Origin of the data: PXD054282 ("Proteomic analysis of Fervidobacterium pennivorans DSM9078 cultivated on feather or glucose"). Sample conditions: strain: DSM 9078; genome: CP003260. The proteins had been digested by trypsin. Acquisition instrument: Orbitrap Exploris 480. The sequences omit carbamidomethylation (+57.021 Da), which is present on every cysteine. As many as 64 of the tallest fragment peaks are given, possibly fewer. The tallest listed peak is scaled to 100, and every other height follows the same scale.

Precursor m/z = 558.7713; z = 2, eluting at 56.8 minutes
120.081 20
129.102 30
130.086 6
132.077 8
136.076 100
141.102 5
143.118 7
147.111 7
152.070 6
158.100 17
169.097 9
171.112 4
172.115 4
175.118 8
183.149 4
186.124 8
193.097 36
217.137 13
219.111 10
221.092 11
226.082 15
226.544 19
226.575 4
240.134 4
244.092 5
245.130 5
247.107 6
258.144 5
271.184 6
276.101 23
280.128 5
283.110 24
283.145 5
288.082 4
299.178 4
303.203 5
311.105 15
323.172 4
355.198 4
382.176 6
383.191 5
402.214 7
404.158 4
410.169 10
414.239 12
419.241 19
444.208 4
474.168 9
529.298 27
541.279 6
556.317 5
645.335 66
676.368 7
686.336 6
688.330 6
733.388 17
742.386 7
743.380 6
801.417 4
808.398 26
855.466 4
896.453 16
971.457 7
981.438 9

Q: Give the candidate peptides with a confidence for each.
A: GYYGFPEGVK (prob. 99%)

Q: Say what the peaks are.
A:
mz,ion
147.111,y1
303.203,y3
529.298,y5
676.368,y6
733.388,y7
896.453,y8
221.092,b2
129.102,y1-H2O
130.086,y1-NH3
414.239,y4-H2O
193.097,a2
383.191,int. PEGV
120.081,imm. F
136.076,imm. Y

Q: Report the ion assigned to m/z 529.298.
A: m/z 529.298 is y5: the last 5 residues (PEGVK), charge 1+.

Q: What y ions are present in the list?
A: y1, y3, y5, y6, y7 and y8.

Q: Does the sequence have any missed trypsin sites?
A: No.

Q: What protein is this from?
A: ABC-type dipeptide transport system, periplasmic component (Ferpe_1462, H9UDD8), residues 592 to 601.